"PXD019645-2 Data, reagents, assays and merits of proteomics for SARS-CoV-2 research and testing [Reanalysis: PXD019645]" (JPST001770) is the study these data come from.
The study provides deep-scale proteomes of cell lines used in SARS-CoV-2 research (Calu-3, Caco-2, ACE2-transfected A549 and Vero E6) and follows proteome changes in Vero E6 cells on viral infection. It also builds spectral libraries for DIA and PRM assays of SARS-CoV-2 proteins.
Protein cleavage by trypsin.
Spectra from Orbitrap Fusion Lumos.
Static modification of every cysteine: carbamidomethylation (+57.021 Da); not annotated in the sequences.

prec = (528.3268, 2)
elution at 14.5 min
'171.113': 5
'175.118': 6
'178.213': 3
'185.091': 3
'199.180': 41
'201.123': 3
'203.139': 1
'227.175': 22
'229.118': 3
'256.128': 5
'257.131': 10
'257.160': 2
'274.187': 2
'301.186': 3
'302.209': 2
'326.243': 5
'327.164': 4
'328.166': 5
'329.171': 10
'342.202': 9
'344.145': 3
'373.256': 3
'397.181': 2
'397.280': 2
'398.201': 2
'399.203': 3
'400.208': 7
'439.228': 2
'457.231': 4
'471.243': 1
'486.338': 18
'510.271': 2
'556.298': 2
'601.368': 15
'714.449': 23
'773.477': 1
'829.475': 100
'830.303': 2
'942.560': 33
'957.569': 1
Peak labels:
- 175.12: y1 +R
- 274.19: y2 +V
- 373.26: y3 +V
- 486.34: y4 +L
- 601.37: y5 +D
- 301.19: y5 2+
- 714.45: y6 +L
- 829.48: y7 +D
- 942.56: y8 +L
- 227.18: b2 +IL
- 342.20: b3 +D
- 257.16: y2-NH3
- 199.18: a2
- 201.12: internal LD-CO
- 229.12: internal LD
- 344.15: internal DLD
- 457.23: internal LDLD
Ranked matches:
1. ILDLDLVVR, 99%
Mods: none
Formula: C48H86N12O14
Calculated monoisotopic mass: 1054.6386 Da
Mass error: +0.4 ppm